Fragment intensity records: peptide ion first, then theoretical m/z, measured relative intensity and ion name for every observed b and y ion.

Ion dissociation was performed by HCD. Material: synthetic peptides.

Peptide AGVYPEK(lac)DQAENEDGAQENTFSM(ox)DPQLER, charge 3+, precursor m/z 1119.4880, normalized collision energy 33
129.066:33 b2
175.119:151 y1
228.134:166 b3
304.162:70 y2
391.198:52 b4
417.246:43 y3
617.293:38 b6
642.357:999 y5
757.384:170 y6
817.409:62 b7
932.436:46 b8
1113.466:58 y19(2+)
1131.532:45 b10
1260.574:43 b11

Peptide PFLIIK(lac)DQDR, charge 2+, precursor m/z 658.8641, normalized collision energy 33
175.119:279 y1
245.128:999 b2
290.146:26 y2
358.213:744 b3
418.204:272 y3
423.719:45 y6(2+)
471.297:132 b4
533.231:159 y4
584.381:17 b5
733.348:490 y5
846.432:954 y6
959.516:820 y7
1072.600:871 y8
1219.668:317 y9

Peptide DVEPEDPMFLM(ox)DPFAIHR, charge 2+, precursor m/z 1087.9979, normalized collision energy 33
175.119:203 y1
215.103:153 b2
312.178:169 y2
344.145:20 b3
425.262:59 y3
496.299:39 y4
740.420:999 y6
745.868:67 y12(2+)
855.447:88 y7
1002.483:65 y8
1115.567:104 y9
1262.635:77 y10
1490.728:73 y12

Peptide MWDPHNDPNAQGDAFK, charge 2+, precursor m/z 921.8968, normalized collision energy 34
147.113:671 y1
294.181:299 y2
365.218:187 y3
433.154:173 b3
537.267:332 y5
657.297:206 y12(2+)
705.823:459 y13(2+)
896.336:161 b7
947.458:999 y9
1176.528:464 y11

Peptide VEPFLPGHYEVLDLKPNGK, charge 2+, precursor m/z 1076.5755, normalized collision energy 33
147.113:33 y1
204.134:92 y2
229.118:154 b2
318.177:66 y3
326.171:110 b3
415.230:999 y4
473.239:93 b4
543.325:144 y5
586.324:88 b5
656.409:230 y6
706.880:81 y12(2+)
771.436:88 y7
783.917:331 y14(2+)
840.459:80 y15(2+)
884.520:63 y8
962.520:176 y17(2+)
983.588:70 y9
1040.520:71 b9
1112.631:87 y10
1169.563:30 b10
1268.631:132 b11
1275.694:127 y11
1381.715:67 b12
1412.753:25 y12
1469.775:43 y13
1496.742:70 b13
1566.828:510 y14
1609.826:30 b14
1679.911:35 y15

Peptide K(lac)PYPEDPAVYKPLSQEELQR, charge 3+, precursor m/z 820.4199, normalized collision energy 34
175.119:806 y1
298.176:209 b2
303.178:248 y2
416.262:272 y3
461.239:352 b3
545.304:81 y4
550.291:105 y9(2+)
614.338:143 y10(2+)
829.427:273 b14(2+)
829.449:273 y14(2+)
889.437:199 y7
970.452:85 b8
1000.010:129 y17(2+)
1099.574:999 y9
1227.669:123 y10
1390.733:194 y11
1657.847:244 b14

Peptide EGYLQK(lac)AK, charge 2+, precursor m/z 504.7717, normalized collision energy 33
147.113:536 y1
187.071:156 b2
218.150:330 y2
330.208:33 y5(2+)
350.135:95 b3
418.266:999 y3
546.325:942 y4
659.409:738 y5
822.472:150 y6
862.430:24 b7
879.493:175 y7

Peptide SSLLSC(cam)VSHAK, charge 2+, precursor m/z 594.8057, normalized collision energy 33
147.113:35 y1
175.071:95 b2
218.150:49 y2
288.155:243 b3
351.174:23 y6(2+)
355.209:95 y3
394.690:32 y7(2+)
401.239:31 b4
442.241:173 y4
451.232:82 y8(2+)
488.271:9 b5
507.774:65 y9(2+)
541.309:73 y5
551.290:20 y10(2+)
701.340:211 y6
788.372:999 y7
901.456:525 y8
971.461:10 b9
1014.540:80 y9
1101.572:9 y10

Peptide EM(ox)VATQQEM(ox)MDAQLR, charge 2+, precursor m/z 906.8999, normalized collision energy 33
175.119:472 y1
277.085:999 b2
288.203:206 y2
376.154:431 b3
416.262:217 y3
447.191:123 b4
487.299:700 y4
602.326:339 y5
676.297:253 b6
733.366:298 y6
880.402:293 y7
1009.444:520 y8
1137.503:428 y9
1265.561:245 y10
1366.609:382 y11
1437.646:353 y12
1536.714:112 y13

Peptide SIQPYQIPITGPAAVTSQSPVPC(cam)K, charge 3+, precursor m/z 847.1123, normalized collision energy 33
147.113:290 y1
201.123:474 b2
307.143:245 y2
329.182:262 b3
404.196:999 y3
426.235:59 b4
503.265:80 y4
589.298:62 b5
600.317:203 y5
687.349:156 y6
717.357:102 b6
830.441:251 b7
902.440:259 y8
1003.488:318 y9
1102.556:219 y10
1173.593:76 y11
1398.705:100 y14
1499.752:66 y15

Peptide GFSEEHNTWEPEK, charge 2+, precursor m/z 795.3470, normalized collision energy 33
147.113:247 y1
205.097:124 b2
276.155:135 y2
292.129:85 b3
373.208:999 y3
502.251:76 y4
520.743:88 y8(2+)
585.265:15 y9(2+)
649.786:29 y10(2+)
687.273:103 b6
688.330:36 y5
693.302:140 y11(2+)
766.836:24 y12(2+)
789.378:81 y6
801.316:134 b7
902.364:100 b8
903.421:115 y7
1040.480:174 y8
1088.443:134 b9
1169.522:80 y9
1217.486:304 b10
1298.565:43 y10
1385.597:82 y11
1443.581:34 b12

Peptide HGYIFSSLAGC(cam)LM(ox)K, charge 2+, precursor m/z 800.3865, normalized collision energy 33
147.113:185 y1
195.088:999 b2
294.148:234 y2
358.151:899 b3
407.232:112 y3
453.229:65 b8(2+)
471.235:486 b4
488.748:97 b9(2+)
517.259:32 b10(2+)
618.303:140 b5
624.284:82 y5
705.336:42 b6
792.367:138 b7
905.452:145 b8
976.489:149 b9
1033.510:154 b10
1462.707:107 y13

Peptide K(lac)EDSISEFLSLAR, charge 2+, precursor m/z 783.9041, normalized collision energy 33
175.119:275 y1
246.156:71 y2
330.166:360 b2
445.193:244 b3
446.272:180 y4
532.225:165 b4
559.356:138 y5
706.425:192 y6
835.467:162 y7
922.499:999 y8
1035.583:275 y9
1122.615:349 y10
1237.642:793 y11
1366.685:187 y12

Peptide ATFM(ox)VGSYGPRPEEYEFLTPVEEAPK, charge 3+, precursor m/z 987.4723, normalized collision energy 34
147.113:189 y1
173.092:93 b2
244.166:999 y2
315.203:299 y3
320.160:250 b3
385.208:48 y7(2+)
444.245:205 y4
467.196:296 b4
566.264:40 b5
573.288:185 y5
672.356:34 y6
710.318:31 b7
769.409:715 y7
870.457:267 y8
983.541:121 y9
1016.007:55 y17(2+)
1044.518:169 y18(2+)
1096.504:84 b19(2+)
1126.050:99 y19(2+)
1130.609:137 y10
1169.566:52 y20(2+)
1198.076:381 y21(2+)
1247.610:206 y22(2+)
1259.652:48 y11
1394.662:59 y24(2+)